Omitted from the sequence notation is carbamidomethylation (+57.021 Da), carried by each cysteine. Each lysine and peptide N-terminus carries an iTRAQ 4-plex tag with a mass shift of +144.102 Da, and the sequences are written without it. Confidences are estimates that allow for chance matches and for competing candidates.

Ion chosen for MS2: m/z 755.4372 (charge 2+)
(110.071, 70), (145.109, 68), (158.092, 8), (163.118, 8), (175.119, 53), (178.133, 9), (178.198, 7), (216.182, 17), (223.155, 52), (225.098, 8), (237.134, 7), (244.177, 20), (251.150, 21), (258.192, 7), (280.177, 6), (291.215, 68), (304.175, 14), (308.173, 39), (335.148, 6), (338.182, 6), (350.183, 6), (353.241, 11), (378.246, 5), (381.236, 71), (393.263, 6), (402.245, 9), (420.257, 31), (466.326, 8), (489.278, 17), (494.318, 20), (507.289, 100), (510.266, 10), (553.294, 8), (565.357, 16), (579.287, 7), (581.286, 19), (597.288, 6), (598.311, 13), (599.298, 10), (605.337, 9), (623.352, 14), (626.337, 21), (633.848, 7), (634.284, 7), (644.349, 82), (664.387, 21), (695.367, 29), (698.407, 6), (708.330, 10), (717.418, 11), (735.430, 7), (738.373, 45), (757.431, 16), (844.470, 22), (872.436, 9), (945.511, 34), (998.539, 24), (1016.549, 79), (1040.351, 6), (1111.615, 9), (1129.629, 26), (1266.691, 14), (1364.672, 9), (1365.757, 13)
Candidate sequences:
- VHIATSLHSEK - 99%
Mods: only the fixed ones | Elemental formula: C61[13C]6H112N18[15N]2O19 | Theoretical neutral mass: 1508.8555 Da | Intensity explained: 68% | Backbone bonds with an ion: 10 of 10 | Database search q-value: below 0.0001 | Neutral mass: 1508.860 Da
Marked peaks: y1 at 291.215, y2 at 420.257, y3 at 507.289, y4 at 644.349, y5 at 757.431, y6 at 844.470, y7 at 945.511, y8 at 1016.549, y9 at 1129.629, y10 at 1266.691, y10²⁺ at 633.848, b1 at 244.177, b2 at 381.236, b3 at 494.318, b4 at 565.357, y2-H2O at 402.245, y3-H2O at 489.278, y4-H2O at 626.337, y8-H2O at 998.539, y9-H2O at 1111.615, b6-H2O at 735.430, a1 at 216.182, a2 at 353.241, a3 at 466.326, int(HI-CO) at 223.155, int(HS) at 225.098, int(HI) at 251.150, int(SLH) at 338.182, immonium H at 110.071, tag ion at 145.109

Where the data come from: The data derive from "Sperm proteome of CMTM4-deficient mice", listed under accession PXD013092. The material is from Mus musculus. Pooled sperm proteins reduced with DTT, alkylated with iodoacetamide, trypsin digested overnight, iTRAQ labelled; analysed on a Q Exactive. Sample conditions: material: sperm; itraq mix: Cmtm4 knockout and wild type. The peptides come from proteins digested with trypsin. Data were collected on Q Exactive.